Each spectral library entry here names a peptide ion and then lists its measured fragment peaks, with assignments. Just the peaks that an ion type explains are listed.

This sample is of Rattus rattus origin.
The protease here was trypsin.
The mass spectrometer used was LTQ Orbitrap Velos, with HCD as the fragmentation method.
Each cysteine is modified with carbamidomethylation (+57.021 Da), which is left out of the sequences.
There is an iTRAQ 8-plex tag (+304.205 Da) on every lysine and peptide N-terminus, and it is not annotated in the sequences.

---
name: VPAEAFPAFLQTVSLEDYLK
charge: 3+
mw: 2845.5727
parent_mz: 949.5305
moz: [1234.684,1087.608,971.519,919.516,891.521,842.485,772.445,727.464,701.410,572.368,564.399,557.313,516.246,451.315,445.189,429.250,404.278,376.283,369.177,316.166,305.209,298.139,136.076,101.071]
intensity: [3,8,2,32,4,4,31,6,15,5,8,3,7,27,2,4,100,12,12,26,12,10,5,3]
ann: ["b9","b8","y5","b6","a6","y4","b5","y3","b4","b3","y2","int. PAFLQ","int. PAEAF","y1","int. SLED","int. PAFL","b1","a1","int. PAEA","int. AFP","cleaved tag","int. PAE","Imm-Y","Imm-Q"]
Estimated confidence: confident, 99%